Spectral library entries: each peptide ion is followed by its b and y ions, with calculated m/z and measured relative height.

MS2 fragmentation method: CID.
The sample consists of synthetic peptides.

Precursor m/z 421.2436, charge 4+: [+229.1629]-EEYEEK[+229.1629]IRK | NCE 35
258.52	3	y4+++
301.54	12	y5+++
303.21	9	y2
344.55	1	y6+++
359.21	13	b1
387.28	35	y4++
398.91	98	y7+++
416.30	2	y3
451.80	100	y5++
488.26	76	b2
512.62	2	b8+++
516.32	57	y6++
597.86	10	y7++
633.83	2	b6++
651.32	21	b3
662.38	1	y8++
773.56	3	y4
780.36	10	b4
909.40	2	b5

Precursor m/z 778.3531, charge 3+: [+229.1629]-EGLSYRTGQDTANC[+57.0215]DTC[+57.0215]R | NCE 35
335.15	1	y2
359.21	6	b1
416.23	2	b2
436.20	41	y3
468.26	7	b6++
518.78	1	b7++
529.32	5	b3
547.30	2	b8++
551.22	3	y4
611.32	5	b9++
616.35	7	b4
620.74	4	y10++
649.25	2	y11++
668.84	100	b10++
699.77	4	y12++
711.25	7	y5
719.36	6	b11++
754.88	9	b12++
811.90	12	b13++
825.30	6	y6
859.35	2	y14++
891.92	5	b14++
896.33	7	y7
902.87	5	y15++
935.51	2	b6
949.43	59	b15++
959.41	3	y16++
987.92	17	y17++
997.38	56	y8
999.95	10	b16++
1079.97	11	b17++
1112.41	4	y9
1297.49	3	y11
1336.67	1	b10
1398.54	3	y12

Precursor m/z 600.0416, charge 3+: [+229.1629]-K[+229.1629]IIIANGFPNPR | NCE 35
175.12	2	y1
242.14	1	y4++
272.17	7	y2
294.22	27	b1++
344.18	1	y6++
350.76	60	b2++
386.21	4	y3
401.20	3	y7++
407.30	100	b3++
463.84	62	b4++
483.27	30	y4
493.26	1	y9++
499.36	44	b5++
549.81	5	y10++
556.38	49	b6++
584.89	83	b7++
587.43	18	b1
630.34	9	y5
658.43	39	b8++
687.36	23	y6
700.51	5	b2
706.96	3	b9++
763.98	28	b10++
801.40	30	y7
812.50	16	b11++
813.60	15	b3
872.44	41	y8
926.68	4	b4
985.52	34	y9
997.72	2	b5
1098.61	8	y10
1168.78	2	b7
1211.69	4	y11
1315.85	3	b8

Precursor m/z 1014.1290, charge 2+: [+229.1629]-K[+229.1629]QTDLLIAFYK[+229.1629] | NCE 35
376.28	32	y1
522.83	3	b5++
539.34	32	y2
579.37	15	b6++
587.43	21	b1
606.37	5	y8++
635.91	21	b7++
656.89	5	y9++
671.43	28	b8++
686.41	44	y3
715.49	10	b2
720.92	2	y10++
744.96	15	b9++
757.44	61	y4
816.53	4	b3
826.49	11	b10++
870.53	23	y5
931.56	100	b4
983.61	32	y6
1044.65	17	b5
1096.70	88	y7
1157.73	37	b6
1211.72	12	y8
1270.81	56	b7
1312.77	18	y9
1341.85	38	b8
1440.83	26	y10
1488.92	23	b9
1651.98	28	b10

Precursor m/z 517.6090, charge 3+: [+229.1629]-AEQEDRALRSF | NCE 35
166.09	2	y1
253.12	4	y2
301.21	17	b1
375.22	59	y6++
409.22	4	y3
430.25	19	b2
432.74	100	y7++
479.74	9	b6++
522.30	4	y4
558.31	13	b3
561.29	24	y9++
571.80	7	b8++
593.34	13	y5
625.81	2	y10++
687.35	46	b4
802.38	19	b5